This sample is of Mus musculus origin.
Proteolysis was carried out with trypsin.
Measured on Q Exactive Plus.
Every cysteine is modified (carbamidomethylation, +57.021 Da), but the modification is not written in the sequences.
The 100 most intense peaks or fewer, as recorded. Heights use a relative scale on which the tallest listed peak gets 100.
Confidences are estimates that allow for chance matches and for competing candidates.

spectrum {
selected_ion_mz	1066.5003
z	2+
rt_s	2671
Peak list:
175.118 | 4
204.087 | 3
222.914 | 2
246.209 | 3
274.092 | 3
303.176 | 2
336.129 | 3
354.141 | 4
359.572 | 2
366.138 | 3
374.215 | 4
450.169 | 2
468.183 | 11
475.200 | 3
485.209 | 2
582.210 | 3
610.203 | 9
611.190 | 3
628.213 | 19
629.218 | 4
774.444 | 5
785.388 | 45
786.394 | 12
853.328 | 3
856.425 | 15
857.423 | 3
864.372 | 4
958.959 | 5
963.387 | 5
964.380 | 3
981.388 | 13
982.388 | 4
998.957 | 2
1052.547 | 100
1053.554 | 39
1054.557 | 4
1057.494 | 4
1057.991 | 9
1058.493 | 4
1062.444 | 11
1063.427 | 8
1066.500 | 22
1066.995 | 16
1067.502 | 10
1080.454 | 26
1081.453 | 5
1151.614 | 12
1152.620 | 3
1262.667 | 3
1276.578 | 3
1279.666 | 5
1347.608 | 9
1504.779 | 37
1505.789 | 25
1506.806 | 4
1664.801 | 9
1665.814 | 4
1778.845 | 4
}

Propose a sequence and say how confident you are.
ESHNCPQQVPVAPGQEAQR, 99%

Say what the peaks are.
175.12 y1 | 303.18 y2 | 336.13 b3-18 | 354.14 b3 | 374.22 y3 | 450.17 b4-18 | 468.18 b4 | 610.20 b5-18 | 611.19 b5-17 | 628.21 b5 | 629.22 b5 isotope | 785.39 y7 | 786.39 y7 isotope | 853.33 b7 | 856.43 y8 | 857.42 y8 isotope | 963.39 b8-18 | 981.39 b8 | 982.39 b8 isotope | 1052.55 y10 | 1053.55 y10 isotope | 1054.56 y10 2nd isotope | 1057.49 p-18^2+ | 1057.99 p-17^2+ | 1058.49 p-17^2+ isotope | 1062.44 b9-18 | 1063.43 b9-17 | 1066.50 p^2+ | 1067.00 p^2+ isotope | 1067.50 p^2+ 2nd isotope | 1080.45 b9 | 1081.45 b9 isotope | 1151.61 y11 | 1152.62 y11 isotope | 1262.67 y12-17 | 1276.58 b11 | 1279.67 y12 | 1347.61 b12 | 1504.78 y14 | 1505.79 y14 isotope | 1664.80 y15 | 1665.81 y15 isotope | 1778.85 y16

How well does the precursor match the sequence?
Theory gives m/z 1066.5005; the error is then -0.2 ppm.

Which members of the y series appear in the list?
y1, y2, y3, y7, y8, y10, y11, y12, y14, y15 and y16.